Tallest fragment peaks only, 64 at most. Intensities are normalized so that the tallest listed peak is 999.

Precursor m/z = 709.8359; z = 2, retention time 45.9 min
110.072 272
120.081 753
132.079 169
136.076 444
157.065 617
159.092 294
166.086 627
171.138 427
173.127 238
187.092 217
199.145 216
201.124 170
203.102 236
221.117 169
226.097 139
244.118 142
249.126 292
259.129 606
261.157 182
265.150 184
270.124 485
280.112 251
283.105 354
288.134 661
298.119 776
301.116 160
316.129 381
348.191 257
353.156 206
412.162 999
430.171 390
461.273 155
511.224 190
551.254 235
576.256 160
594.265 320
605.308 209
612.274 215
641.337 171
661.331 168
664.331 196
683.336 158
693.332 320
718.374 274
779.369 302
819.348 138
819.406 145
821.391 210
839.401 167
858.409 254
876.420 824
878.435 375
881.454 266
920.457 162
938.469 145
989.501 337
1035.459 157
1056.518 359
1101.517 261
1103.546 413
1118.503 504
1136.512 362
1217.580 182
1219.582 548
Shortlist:
#1 EWNLGTGHGTTVF | 99%
Formula: C64H91N17O20
Calculated monoisotopic mass: 1417.6626 Da
Intensity explained: 44%
Backbone bonds with an ion: 6 of 12
Cleavage: one end was not made by the enzyme
Residues whose order the peaks leave open: E1-W2, T6-G7, H8-V12
What each peak is:
| m/z | ion |
|---|---|
| 110.072 | H immonium |
| 120.081 | F immonium |
| 159.092 | W immonium |
| 166.086 | y1 |
| 173.127 | TV-CO internal |
| 201.124 | TV internal |
| 203.102 | TT internal |
| 288.134 | a2 |
| 298.119 | b2-H2O |
| 316.129 | b2 |
| 348.191 | y3-H2O |
| 353.156 | GTGH internal |
| 412.162 | b3-H2O |
| 430.171 | b3 |
| 661.331 | y6 |
| 819.406 | y8 |
| 858.409 | y9-H2O |
| 876.420 | y9 |
| 989.501 | y10 |
| 1035.459 | b10-H2O |
| 1103.546 | y11 |
| 1136.512 | b11-H2O |

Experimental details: Protein cleavage by trypsin.